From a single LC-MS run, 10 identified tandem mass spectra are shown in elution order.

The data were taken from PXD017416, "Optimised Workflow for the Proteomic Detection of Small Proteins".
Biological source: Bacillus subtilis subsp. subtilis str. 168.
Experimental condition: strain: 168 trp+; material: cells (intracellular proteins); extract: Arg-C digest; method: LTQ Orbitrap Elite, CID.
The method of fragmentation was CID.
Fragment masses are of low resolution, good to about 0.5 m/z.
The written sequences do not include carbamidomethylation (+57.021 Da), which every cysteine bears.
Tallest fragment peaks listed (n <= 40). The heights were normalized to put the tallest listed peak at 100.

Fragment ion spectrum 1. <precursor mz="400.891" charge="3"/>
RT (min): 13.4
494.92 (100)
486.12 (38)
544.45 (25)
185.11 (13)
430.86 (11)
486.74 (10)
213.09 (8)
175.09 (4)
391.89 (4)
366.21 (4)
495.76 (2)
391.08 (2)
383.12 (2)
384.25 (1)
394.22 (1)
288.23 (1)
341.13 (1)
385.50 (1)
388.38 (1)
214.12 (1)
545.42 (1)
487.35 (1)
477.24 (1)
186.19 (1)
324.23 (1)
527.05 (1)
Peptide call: LVQGIDKDNAK
How sure: strong, 90%
Explained peaks: 185.11 (a2+) | 213.09 (b2+) | 430.86 (y8++) | 494.92 (y9++) | 544.45 (y10++)

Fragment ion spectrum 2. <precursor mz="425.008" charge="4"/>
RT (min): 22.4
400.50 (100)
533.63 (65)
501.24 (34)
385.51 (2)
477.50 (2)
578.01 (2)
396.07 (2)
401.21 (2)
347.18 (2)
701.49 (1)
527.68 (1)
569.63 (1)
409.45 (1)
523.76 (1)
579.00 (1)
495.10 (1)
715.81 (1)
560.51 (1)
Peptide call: VPAFKPGKALKDAVAGK
How sure: strong, 90%
Explained peaks: 385.51 (y12+++) | 477.50 (y14+++) | 501.24 (y10++ or y15+++) | 533.63 (y16+++)

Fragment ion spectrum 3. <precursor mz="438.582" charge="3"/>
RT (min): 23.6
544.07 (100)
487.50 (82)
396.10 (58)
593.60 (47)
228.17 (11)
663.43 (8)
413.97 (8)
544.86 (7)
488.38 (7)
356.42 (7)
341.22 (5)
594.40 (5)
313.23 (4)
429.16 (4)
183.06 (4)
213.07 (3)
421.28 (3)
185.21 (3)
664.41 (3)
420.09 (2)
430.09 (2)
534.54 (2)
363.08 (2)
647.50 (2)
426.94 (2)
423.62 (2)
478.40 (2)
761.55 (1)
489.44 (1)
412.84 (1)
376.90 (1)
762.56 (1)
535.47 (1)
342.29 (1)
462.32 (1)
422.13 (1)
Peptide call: GAVLFDIHTGKR
How sure: very strong, 99%
Explained peaks: 228.17 (b3+) | 313.23 (a4+) | 341.22 (b4+) | 356.42 (y6++) | 363.08 (y9+++) | 396.10 (y10+++) | 487.50 (y8++) | 544.07 (y9++) | 593.60 (y10++)

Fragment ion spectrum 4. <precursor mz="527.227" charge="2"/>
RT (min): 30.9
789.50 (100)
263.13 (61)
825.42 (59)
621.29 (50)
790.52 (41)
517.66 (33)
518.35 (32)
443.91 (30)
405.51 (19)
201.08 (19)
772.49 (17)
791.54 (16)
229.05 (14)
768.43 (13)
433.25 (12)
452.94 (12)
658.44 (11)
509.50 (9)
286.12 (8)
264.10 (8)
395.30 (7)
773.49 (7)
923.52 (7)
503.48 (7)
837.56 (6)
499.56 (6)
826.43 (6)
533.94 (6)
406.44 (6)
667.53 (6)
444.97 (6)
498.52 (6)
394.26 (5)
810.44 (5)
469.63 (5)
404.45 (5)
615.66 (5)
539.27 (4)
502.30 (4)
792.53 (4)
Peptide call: DLGFSDEDR
How sure: very strong, 99%
Explained peaks: 201.08 (a2+) | 229.05 (b2+) | 286.12 (b3+) | 433.25 (b4+) | 502.30 (b5-H2O+) | 518.35 (p-H2O++) | 621.29 (y5+) | 768.43 (y6+) | 825.42 (y7+) | 826.43 (y7+ 13C)

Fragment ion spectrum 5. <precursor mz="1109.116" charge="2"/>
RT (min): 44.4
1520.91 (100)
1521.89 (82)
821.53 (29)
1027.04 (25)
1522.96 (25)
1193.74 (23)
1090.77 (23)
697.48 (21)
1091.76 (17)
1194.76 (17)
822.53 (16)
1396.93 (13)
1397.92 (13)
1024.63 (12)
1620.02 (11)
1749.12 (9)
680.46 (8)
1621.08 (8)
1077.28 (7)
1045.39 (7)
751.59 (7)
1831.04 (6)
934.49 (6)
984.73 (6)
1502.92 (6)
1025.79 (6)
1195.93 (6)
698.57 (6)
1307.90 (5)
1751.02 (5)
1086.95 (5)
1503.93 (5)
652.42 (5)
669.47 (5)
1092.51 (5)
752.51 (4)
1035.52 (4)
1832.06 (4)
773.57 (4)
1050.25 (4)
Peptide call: KNLIEVPMVGTTIPHEIIGR
How sure: strong, 90%
Explained peaks: 669.47 (a6+) | 680.46 (b6-NH3+) | 697.48 (b6+) | 698.57 (b6+ 13C) | 821.53 (y7+) | 822.53 (y7+ 13C) | 934.49 (y8+) | 1024.63 (b9+) | 1025.79 (b9+ 13C) | 1035.52 (y9+) | 1045.39 (y19++) | 1193.74 (y11+) | 1194.76 (y11+ 13C) | 1396.93 (b13+) | 1397.92 (b13+ 13C) | 1502.92 (y14-H2O+) | 1520.91 (y14+) | 1521.89 (y14+ 13C) | 1620.02 (y15+) | 1621.08 (y15+ 13C) | 1749.12 (y16+)

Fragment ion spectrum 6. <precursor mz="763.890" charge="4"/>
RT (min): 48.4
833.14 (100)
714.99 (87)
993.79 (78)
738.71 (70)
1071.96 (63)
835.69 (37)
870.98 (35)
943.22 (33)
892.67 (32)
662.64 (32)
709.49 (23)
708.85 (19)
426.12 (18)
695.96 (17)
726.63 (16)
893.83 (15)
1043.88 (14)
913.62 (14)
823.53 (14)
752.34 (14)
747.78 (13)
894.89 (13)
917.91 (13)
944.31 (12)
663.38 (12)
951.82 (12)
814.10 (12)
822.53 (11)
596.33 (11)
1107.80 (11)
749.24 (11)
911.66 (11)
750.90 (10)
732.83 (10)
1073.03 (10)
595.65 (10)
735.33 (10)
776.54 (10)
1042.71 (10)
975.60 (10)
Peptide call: EANELGILAGVTTNPSLVAKEANVSFHDR
How sure: strong, 90%
Explained peaks: 426.12 (b4-H2O+) | 595.65 (y16+++) | 596.33 (b6-H2O+) | 662.64 (y18+++) | 695.96 (y19+++) | 714.99 (y20+++) | 738.71 (y21+++) | 814.10 (y23+++) | 822.53 (b8-H2O+) | 833.14 (y24+++) | 835.69 (y15++) | 892.67 (y16++) | 911.66 (b9+) | 913.62 (y26+++) | 943.22 (y17++) | 951.82 (y27+++) | 993.79 (y18++) | 1071.96 (y20++)

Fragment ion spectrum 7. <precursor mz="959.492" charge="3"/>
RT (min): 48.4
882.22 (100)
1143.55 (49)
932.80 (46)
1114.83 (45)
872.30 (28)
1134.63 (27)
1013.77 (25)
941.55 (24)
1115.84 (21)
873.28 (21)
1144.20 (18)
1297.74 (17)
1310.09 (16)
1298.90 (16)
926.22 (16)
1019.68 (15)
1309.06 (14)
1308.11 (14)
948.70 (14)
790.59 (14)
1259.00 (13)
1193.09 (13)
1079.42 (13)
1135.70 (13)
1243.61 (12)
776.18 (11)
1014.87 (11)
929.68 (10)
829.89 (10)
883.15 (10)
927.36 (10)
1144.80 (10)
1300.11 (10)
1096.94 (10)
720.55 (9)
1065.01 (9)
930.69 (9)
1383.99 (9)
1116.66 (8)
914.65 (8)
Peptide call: MKTVKVNIVTPDGPVYDADIEMVSVR
How sure: very strong, 99%
Explained peaks: 720.55 (y6+) | 776.18 (y14++) | 790.59 (b15++) | 872.30 (b16++) | 882.22 (y16++) | 914.65 (b8+) | 929.68 (b17++) | 932.80 (y17++) | 948.70 (y8+) | 1013.77 (b9+) | 1014.87 (b9+ 13C) | 1019.68 (y9+) | 1079.42 (b20++) | 1114.83 (b10+) | 1115.84 (b10+ 13C) | 1134.63 (y10+) | 1135.70 (y10+ 13C) | 1143.55 (b21++) | 1259.00 (y23++ or b23++) | 1297.74 (y11+) | 1383.99 (b13+)

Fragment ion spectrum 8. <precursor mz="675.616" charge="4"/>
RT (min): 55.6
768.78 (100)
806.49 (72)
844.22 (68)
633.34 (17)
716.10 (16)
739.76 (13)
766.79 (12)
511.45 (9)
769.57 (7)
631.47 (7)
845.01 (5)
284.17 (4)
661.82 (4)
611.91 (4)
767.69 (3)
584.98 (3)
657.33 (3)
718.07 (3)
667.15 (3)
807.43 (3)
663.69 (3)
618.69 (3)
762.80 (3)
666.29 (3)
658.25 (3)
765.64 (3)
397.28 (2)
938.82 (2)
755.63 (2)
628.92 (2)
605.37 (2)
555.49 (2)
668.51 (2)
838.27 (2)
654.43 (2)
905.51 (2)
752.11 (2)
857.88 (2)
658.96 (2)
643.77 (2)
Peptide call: GLLISAIRDNDPVVFLEHMKLYR
How sure: very strong, 99%
Explained peaks: 284.17 (b3+) | 397.28 (b4+) | 511.45 (y12+++) | 555.49 (b6+) | 584.98 (b11++) | 633.34 (b12++) | 716.10 (y17+++) | 718.07 (y11++) | 739.76 (y18+++) | 766.79 (y12++) | 768.78 (y19+++) | 844.22 (y21+++)

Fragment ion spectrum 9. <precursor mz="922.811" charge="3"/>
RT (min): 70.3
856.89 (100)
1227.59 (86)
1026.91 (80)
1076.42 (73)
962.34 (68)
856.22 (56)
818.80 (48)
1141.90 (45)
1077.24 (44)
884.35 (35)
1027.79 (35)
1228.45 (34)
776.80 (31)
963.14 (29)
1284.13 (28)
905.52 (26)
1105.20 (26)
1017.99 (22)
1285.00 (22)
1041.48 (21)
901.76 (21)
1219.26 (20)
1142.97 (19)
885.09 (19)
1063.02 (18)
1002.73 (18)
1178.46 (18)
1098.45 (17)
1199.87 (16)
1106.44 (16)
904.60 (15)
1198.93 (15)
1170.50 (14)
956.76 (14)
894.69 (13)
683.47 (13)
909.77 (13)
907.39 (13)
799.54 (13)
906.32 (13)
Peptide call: SLLGNMVEGVSKGFERGLELVGVGYR
How sure: strong, 90%
Explained peaks: 776.80 (y14++) | 799.54 (y22+++) | 818.80 (y23+++) | 856.22 (y24+++) | 884.35 (y16++) | 962.34 (y18++) | 1002.73 (b19++) | 1026.91 (y19++) | 1076.42 (y20++) | 1141.90 (y21++) | 1198.93 (y22++) | 1227.59 (y23++) | 1284.13 (y24++)

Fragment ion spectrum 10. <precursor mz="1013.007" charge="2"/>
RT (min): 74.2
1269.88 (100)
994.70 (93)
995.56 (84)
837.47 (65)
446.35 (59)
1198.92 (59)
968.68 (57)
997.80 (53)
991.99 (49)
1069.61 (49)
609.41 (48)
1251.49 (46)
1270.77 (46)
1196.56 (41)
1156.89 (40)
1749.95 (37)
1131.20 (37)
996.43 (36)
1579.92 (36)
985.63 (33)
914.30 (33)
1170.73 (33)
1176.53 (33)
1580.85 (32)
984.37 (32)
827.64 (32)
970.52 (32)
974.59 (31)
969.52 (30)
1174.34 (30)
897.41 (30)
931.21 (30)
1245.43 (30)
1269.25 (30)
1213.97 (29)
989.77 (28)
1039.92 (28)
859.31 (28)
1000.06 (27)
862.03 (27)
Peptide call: DLVIDSIAETMDLYGITR
How sure: strong, 90%
Explained peaks: 446.35 (y4+) | 609.41 (y5+) | 827.64 (b8+) | 837.47 (y7+) | 968.68 (y8+) | 969.52 (y8+ 13C) | 1069.61 (y9+) | 1170.73 (b11-H2O+) | 1198.92 (y10+) | 1269.88 (y11+) | 1270.77 (y11+ 13C) | 1579.92 (b14+) | 1580.85 (b14+ 13C) | 1749.95 (b16+)